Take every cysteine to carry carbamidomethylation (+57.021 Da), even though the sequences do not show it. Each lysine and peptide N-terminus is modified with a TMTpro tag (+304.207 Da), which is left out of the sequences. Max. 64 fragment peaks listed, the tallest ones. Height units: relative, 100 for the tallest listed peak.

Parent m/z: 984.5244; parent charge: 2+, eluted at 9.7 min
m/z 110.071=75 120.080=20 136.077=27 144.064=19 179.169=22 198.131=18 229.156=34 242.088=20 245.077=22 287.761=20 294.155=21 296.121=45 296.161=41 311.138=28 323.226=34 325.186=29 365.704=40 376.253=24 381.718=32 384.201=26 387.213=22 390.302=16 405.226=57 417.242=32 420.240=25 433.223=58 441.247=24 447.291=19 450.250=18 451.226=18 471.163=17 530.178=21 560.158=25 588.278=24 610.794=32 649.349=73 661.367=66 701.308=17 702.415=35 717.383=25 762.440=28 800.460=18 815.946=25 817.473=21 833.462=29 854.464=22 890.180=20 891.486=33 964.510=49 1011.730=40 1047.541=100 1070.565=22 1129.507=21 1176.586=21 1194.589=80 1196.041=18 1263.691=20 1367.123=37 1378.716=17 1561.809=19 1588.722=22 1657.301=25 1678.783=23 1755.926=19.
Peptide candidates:
1. AASDIAMTELPPTHPI | 99%
Theoretical neutral mass: 1967.0359 Da; Precursor error: -0.8 ppm; Matched intensity: 36%; Bonds covered: 9 of 15; Measured neutral mass: 1967.034 Da
Annotation: b(8)-H2O at 1047.541 | b(9) at 1194.589 | imm(H) at 110.071 | b(4) at 649.349 | y(6) at 661.367 | internal PPTH at 433.223 | b(7) at 964.510 | internal PPT at 296.161 | y(2) at 229.156 | b(6) at 833.462 | b(5) at 762.440 | b(1) at 376.253 | b(9)-H2O at 1176.586 | b(2) at 447.291

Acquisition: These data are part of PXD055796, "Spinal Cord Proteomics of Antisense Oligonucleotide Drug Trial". organism=Homo sapiens. The sample: run type: fraction series; material: spinal cord tissue; extract: high-pH reversed-phase peptide fraction; fraction: 62. Cleaved with trypsin. MS/MS on Orbitrap Astral, fragmentation by HCD.